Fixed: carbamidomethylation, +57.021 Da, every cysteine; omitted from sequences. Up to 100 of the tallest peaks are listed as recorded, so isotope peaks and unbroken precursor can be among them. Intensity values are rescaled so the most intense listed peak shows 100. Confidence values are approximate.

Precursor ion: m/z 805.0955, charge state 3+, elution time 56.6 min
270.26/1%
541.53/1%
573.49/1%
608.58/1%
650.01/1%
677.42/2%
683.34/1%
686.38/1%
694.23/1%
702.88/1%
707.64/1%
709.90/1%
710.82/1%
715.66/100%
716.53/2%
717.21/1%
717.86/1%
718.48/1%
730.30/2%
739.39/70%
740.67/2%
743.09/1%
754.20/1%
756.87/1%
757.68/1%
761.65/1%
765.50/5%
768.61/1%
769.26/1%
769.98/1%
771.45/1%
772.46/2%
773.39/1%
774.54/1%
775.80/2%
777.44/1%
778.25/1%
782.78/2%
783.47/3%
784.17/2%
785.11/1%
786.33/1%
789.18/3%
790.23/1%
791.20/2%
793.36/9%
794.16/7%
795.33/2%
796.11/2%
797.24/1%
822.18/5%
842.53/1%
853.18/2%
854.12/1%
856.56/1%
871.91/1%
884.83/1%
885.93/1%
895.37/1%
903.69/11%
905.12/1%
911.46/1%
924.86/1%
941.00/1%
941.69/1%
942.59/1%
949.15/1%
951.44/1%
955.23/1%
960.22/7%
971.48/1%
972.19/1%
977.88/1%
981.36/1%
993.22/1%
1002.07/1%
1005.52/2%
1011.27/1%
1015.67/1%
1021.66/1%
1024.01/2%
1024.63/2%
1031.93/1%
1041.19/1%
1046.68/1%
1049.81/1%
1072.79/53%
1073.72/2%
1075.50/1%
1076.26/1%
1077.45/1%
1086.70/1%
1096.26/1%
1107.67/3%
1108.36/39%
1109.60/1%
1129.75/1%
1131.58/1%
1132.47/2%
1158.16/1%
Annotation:
730.30 → y14(2+)
765.50 → y15(2+) +A
822.18 → y16(2+) +I
903.69 → y17(2+) +Y
960.22 → y18(2+) +L
1072.79 → y20(2+) +PQ
1108.36 → y21(2+) +A
739.39 → y21(3+)
783.47 → y7-NH3
715.66 → b14(2+) or y20(3+)
Peptide: VVAPQLYIACGISGAIQHLAGM[+15.9949]K (prob. 0.90)
Modified residues: oxidation on M22 | Elemental formula: C107H177N29O30S2 | Error: -0.5 ppm | Share of listed intensity explained: 73% | Backbone bonds with an ion: 7 of 22 | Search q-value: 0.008

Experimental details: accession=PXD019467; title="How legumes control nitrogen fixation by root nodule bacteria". This sample is of Rhizobium johnstonii 3841 origin. Recorded for this sample: strain: 3841; material: bacterial cells (nodule bacteroids mixed with free-living cells); mix: unlabelled pea nodule bacteroids vs 15N-labelled free-living cells (AMS with succinate). The protease used was trypsin. Measured on LTQ Orbitrap (CID). Fragment m/z values are accurate only to about 0.5.